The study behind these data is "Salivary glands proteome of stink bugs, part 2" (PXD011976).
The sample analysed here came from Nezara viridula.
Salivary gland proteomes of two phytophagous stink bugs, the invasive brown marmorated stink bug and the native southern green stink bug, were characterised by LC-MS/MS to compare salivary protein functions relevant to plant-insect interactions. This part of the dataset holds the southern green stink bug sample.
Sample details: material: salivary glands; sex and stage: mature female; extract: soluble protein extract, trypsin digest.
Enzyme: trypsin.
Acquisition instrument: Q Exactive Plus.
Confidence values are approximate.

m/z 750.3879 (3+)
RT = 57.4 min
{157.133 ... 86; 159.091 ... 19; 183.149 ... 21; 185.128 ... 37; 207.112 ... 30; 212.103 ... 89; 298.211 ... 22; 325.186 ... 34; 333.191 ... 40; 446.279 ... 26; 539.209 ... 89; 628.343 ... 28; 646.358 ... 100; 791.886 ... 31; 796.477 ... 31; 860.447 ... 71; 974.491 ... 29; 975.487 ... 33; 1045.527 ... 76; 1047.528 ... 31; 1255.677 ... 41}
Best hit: ALLSAPNPDDPLANDVAELWK (high)
Calculated mass: 2248.1376 Da
Protein: UBC core domain-containing protein (NEZAVI_LOCUS12345, A0A9P0HLS7)
Location: 110-130
Taxon: Nezara viridula
Measured neutral mass: 2248.142 Da
Residues the ladder does not order: A1-L2, S4-N7, P8-D10, P11-L12, D15-V16, A17-E18, W20-K21
Peak annotations: 157.133 a2, 159.091 immonium W, 185.128 b2, 212.103 int PN, 298.211 b3, 333.191 y2, 446.279 y3, 539.209 int PNPDD, 646.358 y5, 791.886 y14(2+), 860.447 y7, 974.491 y8, 975.487 y8 isotope, 1045.527 y9, 1255.677 y11